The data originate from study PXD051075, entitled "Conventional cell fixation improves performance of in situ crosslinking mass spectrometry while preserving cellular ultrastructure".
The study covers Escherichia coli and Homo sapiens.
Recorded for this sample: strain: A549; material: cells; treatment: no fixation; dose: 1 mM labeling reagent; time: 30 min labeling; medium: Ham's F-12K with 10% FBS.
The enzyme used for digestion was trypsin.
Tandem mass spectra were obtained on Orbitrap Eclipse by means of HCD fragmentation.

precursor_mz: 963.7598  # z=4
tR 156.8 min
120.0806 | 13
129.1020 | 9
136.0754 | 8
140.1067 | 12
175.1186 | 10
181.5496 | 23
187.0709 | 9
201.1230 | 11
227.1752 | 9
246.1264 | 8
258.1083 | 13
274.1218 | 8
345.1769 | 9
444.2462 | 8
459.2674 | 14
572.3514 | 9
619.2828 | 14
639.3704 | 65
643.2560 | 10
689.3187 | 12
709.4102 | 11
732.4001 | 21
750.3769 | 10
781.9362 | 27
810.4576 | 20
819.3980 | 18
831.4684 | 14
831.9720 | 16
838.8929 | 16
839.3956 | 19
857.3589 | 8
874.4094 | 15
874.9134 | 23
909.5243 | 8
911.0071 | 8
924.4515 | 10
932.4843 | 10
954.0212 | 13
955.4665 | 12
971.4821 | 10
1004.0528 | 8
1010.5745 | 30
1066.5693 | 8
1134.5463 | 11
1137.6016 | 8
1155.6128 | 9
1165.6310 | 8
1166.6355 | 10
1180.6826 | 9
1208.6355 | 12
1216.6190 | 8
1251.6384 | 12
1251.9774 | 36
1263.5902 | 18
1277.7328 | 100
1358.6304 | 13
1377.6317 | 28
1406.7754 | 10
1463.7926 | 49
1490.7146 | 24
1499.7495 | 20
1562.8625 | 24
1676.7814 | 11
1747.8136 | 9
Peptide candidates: {"ILTVEDHYYEGGIGEAVSSAVVGEPGITVTHLAVNRV": 0.85, "anything else": 0.15}
Theoretical neutral mass: 3850.9741 Da
Mass error: +9.3 ppm
Backbone bonds with an ion: 11 of 36
From protein: Transketolase (TKT, P29401)
Species: Homo sapiens
Cleavage: one end was not made by the enzyme
Order not shown by the fragments: T3-Y8, G14-E15, V17-V21, G23-V29, T30-V37
Ion assignments:
136.0754 imm. Y
227.1752 b2
258.1083 int GEA
345.1769 int AVSS
689.3187 b12²⁺
781.9362 y15²⁺
831.4684 y16²⁺
831.9720 y16²⁺ iso1
838.8929 b15²⁺
839.3956 b15²⁺ iso1
874.4094 b16²⁺
874.9134 b16²⁺ iso1
909.5243 y8
971.4821 b8
1134.5463 b9
1263.5902 b10
1377.6317 b12
1490.7146 b13
1562.8625 y15
1676.7814 b15
1747.8136 b16